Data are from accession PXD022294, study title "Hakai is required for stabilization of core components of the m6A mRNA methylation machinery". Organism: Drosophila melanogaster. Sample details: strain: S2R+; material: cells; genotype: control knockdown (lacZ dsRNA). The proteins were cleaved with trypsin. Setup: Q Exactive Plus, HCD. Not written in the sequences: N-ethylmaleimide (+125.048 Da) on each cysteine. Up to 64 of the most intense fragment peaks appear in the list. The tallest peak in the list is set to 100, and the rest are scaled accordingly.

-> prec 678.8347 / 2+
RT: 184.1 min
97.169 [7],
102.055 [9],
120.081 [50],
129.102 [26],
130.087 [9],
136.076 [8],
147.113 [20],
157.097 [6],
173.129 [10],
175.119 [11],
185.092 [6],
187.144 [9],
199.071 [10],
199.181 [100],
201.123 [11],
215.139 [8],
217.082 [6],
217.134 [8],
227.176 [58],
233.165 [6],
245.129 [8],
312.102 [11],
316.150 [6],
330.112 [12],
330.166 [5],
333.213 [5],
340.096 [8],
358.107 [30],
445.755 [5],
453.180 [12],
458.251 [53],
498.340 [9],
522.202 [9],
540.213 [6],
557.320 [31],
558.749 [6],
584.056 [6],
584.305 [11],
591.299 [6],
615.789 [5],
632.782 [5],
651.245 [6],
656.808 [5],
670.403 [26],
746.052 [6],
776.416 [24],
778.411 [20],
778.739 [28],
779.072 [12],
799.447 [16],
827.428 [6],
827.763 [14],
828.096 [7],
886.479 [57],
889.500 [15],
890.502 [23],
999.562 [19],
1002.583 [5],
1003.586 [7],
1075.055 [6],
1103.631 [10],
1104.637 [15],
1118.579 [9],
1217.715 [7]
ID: ECISEIVPWR
Probability correct: 99%
Modifications: only the fixed ones
Calculated monoisotopic mass: 1355.6544 Da
Share of listed intensity explained: 30%
Source protein: Acetyl-CoA carboxylase, isoform A (Acc, A1Z784)
Position in protein: 2333-2342
Taxon: Drosophila melanogaster
Residues whose order the peaks leave open: E1-C2, P8-W9
Ion assignments:
97.169 [7] [unknown],
102.055 [9] [a(1)],
120.081 [50] [unknown],
129.102 [26] [unknown],
130.087 [9] [unknown],
136.076 [8] [unknown],
147.113 [20] [unknown],
157.097 [6] [unknown],
173.129 [10] [unknown],
175.119 [11] [y(1)],
185.092 [6] [unknown],
187.144 [9] [unknown],
199.071 [10] [unknown],
199.181 [100] [unknown],
201.123 [11] [unknown],
215.139 [8] [unknown],
217.082 [6] [unknown],
217.134 [8] [unknown],
227.176 [58] [unknown],
233.165 [6] [unknown],
245.129 [8] [unknown],
312.102 [11] [unknown],
316.150 [6] [unknown],
330.112 [12] [a(2)],
330.166 [5] [internal ISE],
333.213 [5] [unknown],
340.096 [8] [b(2)-18],
358.107 [30] [b(2)],
445.755 [5] [unknown],
453.180 [12] [b(3)-18],
458.251 [53] [y(3)],
498.340 [9] [unknown],
522.202 [9] [unknown],
540.213 [6] [b(4)-18],
557.320 [31] [y(4)],
558.749 [6] [unknown],
584.056 [6] [unknown],
584.305 [11] [unknown],
591.299 [6] [unknown],
615.789 [5] [unknown],
632.782 [5] [unknown],
651.245 [6] [unknown],
656.808 [5] [unknown],
670.403 [26] [y(5)],
746.052 [6] [unknown],
776.416 [24] [unknown],
778.411 [20] [unknown],
778.739 [28] [unknown],
779.072 [12] [unknown],
799.447 [16] [y(6)],
827.428 [6] [unknown],
827.763 [14] [unknown],
828.096 [7] [unknown],
886.479 [57] [y(7)],
889.500 [15] [unknown],
890.502 [23] [unknown],
999.562 [19] [y(8)],
1002.583 [5] [unknown],
1003.586 [7] [unknown],
1075.055 [6] [unknown],
1103.631 [10] [unknown],
1104.637 [15] [unknown],
1118.579 [9] [unknown],
1217.715 [7] [unknown]